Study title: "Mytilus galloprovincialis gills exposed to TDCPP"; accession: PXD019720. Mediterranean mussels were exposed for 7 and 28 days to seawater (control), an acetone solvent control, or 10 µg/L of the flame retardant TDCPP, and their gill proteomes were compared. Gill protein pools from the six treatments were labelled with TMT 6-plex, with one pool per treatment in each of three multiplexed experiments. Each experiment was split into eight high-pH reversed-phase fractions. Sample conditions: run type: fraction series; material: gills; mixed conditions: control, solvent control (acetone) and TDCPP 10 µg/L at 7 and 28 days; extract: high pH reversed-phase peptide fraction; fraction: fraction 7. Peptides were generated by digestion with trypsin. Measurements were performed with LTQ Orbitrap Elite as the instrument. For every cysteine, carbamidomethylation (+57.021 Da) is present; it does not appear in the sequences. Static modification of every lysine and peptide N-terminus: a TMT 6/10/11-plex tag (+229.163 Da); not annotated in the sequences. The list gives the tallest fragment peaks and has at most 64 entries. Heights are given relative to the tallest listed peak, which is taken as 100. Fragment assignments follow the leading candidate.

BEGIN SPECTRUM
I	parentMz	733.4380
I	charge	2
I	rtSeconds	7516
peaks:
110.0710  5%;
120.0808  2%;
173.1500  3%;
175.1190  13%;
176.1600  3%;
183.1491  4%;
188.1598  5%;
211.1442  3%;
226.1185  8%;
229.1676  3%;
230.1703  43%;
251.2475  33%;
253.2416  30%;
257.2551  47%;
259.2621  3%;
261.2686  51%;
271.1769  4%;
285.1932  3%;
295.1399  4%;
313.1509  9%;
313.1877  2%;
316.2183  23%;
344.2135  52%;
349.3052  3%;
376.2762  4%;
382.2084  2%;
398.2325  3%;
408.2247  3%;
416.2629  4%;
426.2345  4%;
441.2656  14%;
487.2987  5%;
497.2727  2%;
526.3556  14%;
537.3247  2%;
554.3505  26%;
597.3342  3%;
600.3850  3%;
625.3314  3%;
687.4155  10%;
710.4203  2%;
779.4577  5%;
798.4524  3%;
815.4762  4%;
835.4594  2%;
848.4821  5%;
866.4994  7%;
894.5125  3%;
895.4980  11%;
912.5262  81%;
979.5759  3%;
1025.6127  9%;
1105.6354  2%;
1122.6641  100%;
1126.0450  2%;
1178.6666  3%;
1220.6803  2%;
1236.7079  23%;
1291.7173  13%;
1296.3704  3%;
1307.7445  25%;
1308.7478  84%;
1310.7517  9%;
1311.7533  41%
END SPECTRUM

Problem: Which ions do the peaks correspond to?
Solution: 175.1190 [y(1)], 416.2629 [y(4)], 487.2987 [y(5)], 600.3850 [y(6)], 687.4155 [y(7)], 815.4762 [y(8)], 912.5262 [y(9)], 1025.6127 [y(10)], 1122.6641 [y(11)], 344.2135 [b(1)], 441.2656 [b(2)], 554.3505 [b(3)], 779.4577 [b(5)], 866.4994 [b(6)], 979.5759 [b(7)], 1178.6666 [b(10)], 271.1769 [y(2)-NH3], 798.4524 [y(8)-NH3], 894.5125 [y(9)-H2O], 895.4980 [y(9)-NH3], 1105.6354 [y(11)-NH3], 537.3247 [b(3)-NH3], 848.4821 [b(6)-H2O], 316.2183 [a(1)], 526.3556 [a(3)], 183.1491 [internal PL-CO], 211.1442 [internal PL], 226.1185 [internal PQ], 295.1399 [internal PQS-H2O], 313.1509 [internal PQS], 313.1877 [internal LAGA], 426.2345 [internal LPQS], 497.2727 [internal PQSLA], 230.1703 [whole tag]

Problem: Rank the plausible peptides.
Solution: NPLPQSLAGAIR
Posterior probability: 0.99